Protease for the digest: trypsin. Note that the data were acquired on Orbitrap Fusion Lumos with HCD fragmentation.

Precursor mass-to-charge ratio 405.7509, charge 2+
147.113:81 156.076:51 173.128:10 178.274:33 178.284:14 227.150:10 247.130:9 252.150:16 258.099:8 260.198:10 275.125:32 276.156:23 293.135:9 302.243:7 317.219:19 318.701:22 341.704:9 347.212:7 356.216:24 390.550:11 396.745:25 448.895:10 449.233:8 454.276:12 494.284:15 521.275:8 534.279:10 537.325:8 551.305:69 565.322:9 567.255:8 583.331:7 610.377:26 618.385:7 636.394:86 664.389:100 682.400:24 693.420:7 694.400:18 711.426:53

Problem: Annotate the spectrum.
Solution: 147.113 [y1] | 260.198 [y2] | 317.219 [y3] | 454.276 [y4] | 610.377 [y5] | 711.426 [y6] | 356.216 [y6(2+)] | 494.284 [b4] | 551.305 [b5] | 276.156 [b5(2+)] | 664.389 [b6] | 693.420 [y6-H2O] | 694.400 [y6-NH3] | 347.212 [y6-H2O(2+)] | 534.279 [b5-NH3] | 173.128 [a2] | 636.394 [a6] | 396.745 [parent-H2O(2+)]

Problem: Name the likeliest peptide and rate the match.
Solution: VTRHGLK
Est. probability: 99%
Alternative assignments: -

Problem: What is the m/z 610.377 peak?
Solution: m/z 610.377 corresponds to y5, i.e. the last 5 residues (RHGLK), charge 1+.